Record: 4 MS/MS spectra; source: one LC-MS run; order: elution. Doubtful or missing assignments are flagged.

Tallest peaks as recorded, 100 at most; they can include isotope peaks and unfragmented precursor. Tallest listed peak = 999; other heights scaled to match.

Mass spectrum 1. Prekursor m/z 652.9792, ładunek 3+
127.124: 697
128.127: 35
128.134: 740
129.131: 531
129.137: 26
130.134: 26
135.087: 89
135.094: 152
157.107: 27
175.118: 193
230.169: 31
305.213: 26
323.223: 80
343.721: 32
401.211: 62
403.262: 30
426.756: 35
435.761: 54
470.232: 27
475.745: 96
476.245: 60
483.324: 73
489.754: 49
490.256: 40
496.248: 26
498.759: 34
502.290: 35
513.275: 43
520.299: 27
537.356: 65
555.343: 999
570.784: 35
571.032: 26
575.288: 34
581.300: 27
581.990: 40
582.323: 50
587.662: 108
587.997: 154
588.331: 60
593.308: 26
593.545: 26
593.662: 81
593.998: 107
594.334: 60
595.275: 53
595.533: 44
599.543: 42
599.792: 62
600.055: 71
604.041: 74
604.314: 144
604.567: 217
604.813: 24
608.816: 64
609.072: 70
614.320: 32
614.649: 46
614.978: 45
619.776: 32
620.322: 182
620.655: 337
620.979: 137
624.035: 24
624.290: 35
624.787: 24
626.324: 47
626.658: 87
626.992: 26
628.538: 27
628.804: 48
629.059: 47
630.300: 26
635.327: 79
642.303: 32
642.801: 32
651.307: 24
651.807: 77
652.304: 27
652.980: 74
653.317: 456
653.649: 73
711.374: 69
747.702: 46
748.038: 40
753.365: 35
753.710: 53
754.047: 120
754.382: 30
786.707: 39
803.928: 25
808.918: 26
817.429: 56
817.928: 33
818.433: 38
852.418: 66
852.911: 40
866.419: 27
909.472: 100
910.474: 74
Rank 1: (+304.21)-RRS(+79.97)PS(+79.97)PTPTPGPSR
Chance of being right: 0.90
Precursor error: -7.5 ppm
Intensity explained: 39%
Cleavages seen: 5 of 13
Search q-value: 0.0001
Protein's organism: Homo sapiens
Interpreted peaks: y1 at 175.12 | y5 at 513.28 | y6 at 614.32 | y7 at 711.37 | y9 at 909.47 | y1-H2O at 157.11 | y5-NH3 at 496.25 | y10-H3PO4(2+) at 489.75 | b3-H3PO4(2+) at 343.72 | b5-H3PO4(2+) at 475.75 | precursor-H3PO4(3+) at 620.32 | precursor(3+) at 652.98 | whole tag at 305.21 | tag reporter at 127.12 | tag reporter at 128.13 | tag reporter at 128.13 | tag reporter at 129.13 | tag reporter at 129.14 | tag reporter at 130.13 | b5-H3PO4(2+) 13C at 476.25 | y10-H3PO4(2+) 13C at 490.26 | precursor-H3PO4(3+) 13C at 620.66 | y9 13C at 910.47

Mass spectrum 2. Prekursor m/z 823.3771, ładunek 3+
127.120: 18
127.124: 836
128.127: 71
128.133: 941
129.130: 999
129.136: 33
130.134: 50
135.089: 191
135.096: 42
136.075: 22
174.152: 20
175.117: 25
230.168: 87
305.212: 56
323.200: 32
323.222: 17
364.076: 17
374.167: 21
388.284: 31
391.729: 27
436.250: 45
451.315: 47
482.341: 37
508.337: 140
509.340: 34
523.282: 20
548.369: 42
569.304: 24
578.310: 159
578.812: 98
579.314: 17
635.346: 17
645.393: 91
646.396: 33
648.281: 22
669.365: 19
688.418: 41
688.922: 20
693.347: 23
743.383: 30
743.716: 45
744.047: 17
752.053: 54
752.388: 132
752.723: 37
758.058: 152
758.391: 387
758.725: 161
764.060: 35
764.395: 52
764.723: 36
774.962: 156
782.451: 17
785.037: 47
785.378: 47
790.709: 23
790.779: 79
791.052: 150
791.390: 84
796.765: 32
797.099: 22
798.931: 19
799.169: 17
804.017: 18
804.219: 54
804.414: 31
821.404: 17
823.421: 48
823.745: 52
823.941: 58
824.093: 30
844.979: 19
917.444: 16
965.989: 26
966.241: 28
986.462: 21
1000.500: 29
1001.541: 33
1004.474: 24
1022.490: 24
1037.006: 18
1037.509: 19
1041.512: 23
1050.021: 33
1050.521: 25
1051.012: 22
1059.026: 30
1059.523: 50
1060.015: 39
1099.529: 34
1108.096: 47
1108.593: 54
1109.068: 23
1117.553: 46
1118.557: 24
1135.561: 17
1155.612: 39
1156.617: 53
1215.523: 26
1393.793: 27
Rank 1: (+304.21)-MSTS(+79.97)QNS(+79.97)IPFEHHGK(+304.21)
Chance of being right: 0.65
Alternatives: (+304.21)-MST(+79.97)SQNS(+79.97)IPFEHHGK(+304.21) [0.30]
Protein's organism: Homo sapiens
Interpreted peaks for the leading candidate: y1 at 451.32 | y2 at 508.34 | y3 at 645.39 | y3(2+) at 323.20 | y4 at 782.45 | y4(2+) at 391.73 | y7 at 1155.61 | y7(2+) at 578.31 | b1 at 436.25 | b2 at 523.28 | y7-H2O(2+) at 569.30 | y9-H3PO4(2+) at 669.37 | b4-H3PO4 at 693.35 | b5-H3PO4 at 821.40 | b8-H3PO4 at 1215.52 | precursor-H3PO4(3+) at 790.71 | internal PFE at 374.17 | internal PFEHH at 648.28 | whole tag at 305.21 | tag reporter at 127.12 | tag reporter at 127.12 | tag reporter at 128.13 | tag reporter at 128.13 | tag reporter at 129.13 | tag reporter at 129.14 | tag reporter at 130.13 | y2 13C at 509.34 | y7(2+) 13C at 578.81 | y7(2+) 13C2 at 579.31 | y3 13C at 646.40 | y7 13C at 1156.62

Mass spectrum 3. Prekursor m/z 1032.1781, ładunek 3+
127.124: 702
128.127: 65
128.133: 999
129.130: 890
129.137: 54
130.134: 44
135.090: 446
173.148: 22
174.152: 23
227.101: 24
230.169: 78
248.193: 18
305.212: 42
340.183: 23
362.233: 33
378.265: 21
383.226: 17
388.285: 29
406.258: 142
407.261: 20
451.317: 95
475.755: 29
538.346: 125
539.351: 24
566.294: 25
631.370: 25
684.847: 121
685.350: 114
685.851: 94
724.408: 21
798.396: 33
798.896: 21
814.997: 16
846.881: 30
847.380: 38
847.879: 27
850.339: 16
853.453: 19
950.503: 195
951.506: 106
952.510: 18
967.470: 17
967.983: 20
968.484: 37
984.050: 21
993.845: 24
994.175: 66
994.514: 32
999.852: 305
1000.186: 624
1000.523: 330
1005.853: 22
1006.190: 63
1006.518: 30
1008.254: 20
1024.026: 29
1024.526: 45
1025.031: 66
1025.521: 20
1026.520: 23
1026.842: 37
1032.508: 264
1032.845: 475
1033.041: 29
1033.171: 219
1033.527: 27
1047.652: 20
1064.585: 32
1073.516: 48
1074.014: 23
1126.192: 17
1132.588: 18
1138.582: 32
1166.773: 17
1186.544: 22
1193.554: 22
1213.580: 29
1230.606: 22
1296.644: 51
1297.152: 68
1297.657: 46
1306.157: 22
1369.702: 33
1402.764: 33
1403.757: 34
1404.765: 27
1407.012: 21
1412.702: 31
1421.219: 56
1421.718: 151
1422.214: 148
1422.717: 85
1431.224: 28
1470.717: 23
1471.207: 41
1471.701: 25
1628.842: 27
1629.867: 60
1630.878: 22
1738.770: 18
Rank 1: (+304.21)-TPQPC(+57.02)SRPAS(+79.97)PEPELLPEADSK(+304.21)
Chance of being right: 0.98
Precursor error: -6.9 ppm
Intensity explained: 48%
Cleavages seen: 10 of 21
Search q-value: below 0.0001
Protein's organism: Homo sapiens
Interpreted peaks: y1 at 451.32 | y2 at 538.35 | y4 at 724.41 | y5 at 853.45 | y6 at 950.50 | y6(2+) at 475.76 | y10 at 1402.76 | y12 at 1628.84 | b1 at 406.26 | b3 at 631.37 | b7(2+) at 566.29 | b12(2+) at 846.88 | b10-H3PO4(2+) at 684.85 | b15-H3PO4(2+) at 967.47 | b16-H3PO4(2+) at 1024.03 | a1 at 378.27 | internal PEL at 340.18 | whole tag at 305.21 | tag reporter at 127.12 | tag reporter at 128.13 | tag reporter at 128.13 | tag reporter at 129.13 | tag reporter at 129.14 | tag reporter at 130.13 | b1 13C at 407.26 | y2 13C at 539.35 | b10-H3PO4(2+) 13C at 685.35 | b10-H3PO4(2+) 13C2 at 685.85 | b12(2+) 13C at 847.38 | b12(2+) 13C2 at 847.88 | y6 13C at 951.51 | y6 13C2 at 952.51 | b16-H3PO4(2+) 13C at 1024.53 | b16-H3PO4(2+) 13C2 at 1025.03 | y10 13C at 1403.76 | y10 13C2 at 1404.77

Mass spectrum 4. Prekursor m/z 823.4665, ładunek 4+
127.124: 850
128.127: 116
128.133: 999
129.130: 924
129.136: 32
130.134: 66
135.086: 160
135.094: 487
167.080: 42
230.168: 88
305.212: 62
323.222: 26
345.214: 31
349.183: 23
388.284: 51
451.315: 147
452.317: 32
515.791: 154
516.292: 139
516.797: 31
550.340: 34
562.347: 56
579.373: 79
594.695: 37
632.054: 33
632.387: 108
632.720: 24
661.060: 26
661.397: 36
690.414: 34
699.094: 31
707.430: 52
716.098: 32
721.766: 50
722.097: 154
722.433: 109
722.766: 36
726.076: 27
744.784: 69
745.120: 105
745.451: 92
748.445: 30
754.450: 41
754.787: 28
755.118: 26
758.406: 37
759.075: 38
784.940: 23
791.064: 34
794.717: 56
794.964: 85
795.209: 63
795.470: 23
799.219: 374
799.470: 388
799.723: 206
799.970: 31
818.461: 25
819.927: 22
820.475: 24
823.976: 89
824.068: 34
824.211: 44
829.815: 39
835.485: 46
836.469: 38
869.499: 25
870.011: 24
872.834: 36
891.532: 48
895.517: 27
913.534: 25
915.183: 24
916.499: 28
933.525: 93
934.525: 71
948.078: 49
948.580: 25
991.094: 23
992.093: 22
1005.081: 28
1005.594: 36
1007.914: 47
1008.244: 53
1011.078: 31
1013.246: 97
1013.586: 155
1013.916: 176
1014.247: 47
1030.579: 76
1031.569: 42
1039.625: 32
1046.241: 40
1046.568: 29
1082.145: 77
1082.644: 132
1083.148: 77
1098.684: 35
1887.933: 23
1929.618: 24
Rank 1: (+304.21)-K(+304.21)FVDK(+304.21)YSISLS(+79.97)PPEQQK(+304.21)
Chance of being right: 0.80
Alternatives: (+304.21)-K(+304.21)FVDK(+304.21)YS(+79.97)ISLSPPEQQK(+304.21) [0.10]; (+304.21)-K(+304.21)FVDK(+304.21)YSIS(+79.97)LSPPEQQK(+304.21) [0.05]
Protein's organism: Homo sapiens
Interpreted peaks for the leading candidate: y1 at 451.32 | y2 at 579.37 | y3 at 707.43 | y4 at 836.47 | y5 at 933.53 | y6 at 1030.58 | y6(2+) at 515.79 | b4 at 1098.68 | b8(3+) at 632.05 | b9(2+) at 991.09 | b9(3+) at 661.06 | y2-NH3 at 562.35 | y3-NH3 at 690.41 | y4-H2O at 818.46 | y5-NH3 at 916.50 | b11-H3PO4(2+) at 1082.15 | whole tag at 305.21 | tag reporter at 127.12 | tag reporter at 128.13 | tag reporter at 128.13 | tag reporter at 129.13 | tag reporter at 129.14 | tag reporter at 130.13 | y1 13C at 452.32 | y6(2+) 13C at 516.29 | y6(2+) 13C2 at 516.80 | b9(3+) 13C at 661.40 | y5 13C at 934.53 | b11-H3PO4(2+) 13C at 1082.64 | b11-H3PO4(2+) 13C2 at 1083.15

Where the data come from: Species in the dataset: Homo sapiens and Bos taurus. Sample details: strain: Expi293; material: cell line tryptic peptides; treatment: pooled quench conditions; extract: phosphopeptide enriched (Zr IMAC); pooled channels: Tris, hydroxylamine, methylamine quench. The protein sample was treated with trypsin for digestion. The fragmentation method was HCD, and the measurements were made on Orbitrap Ascend.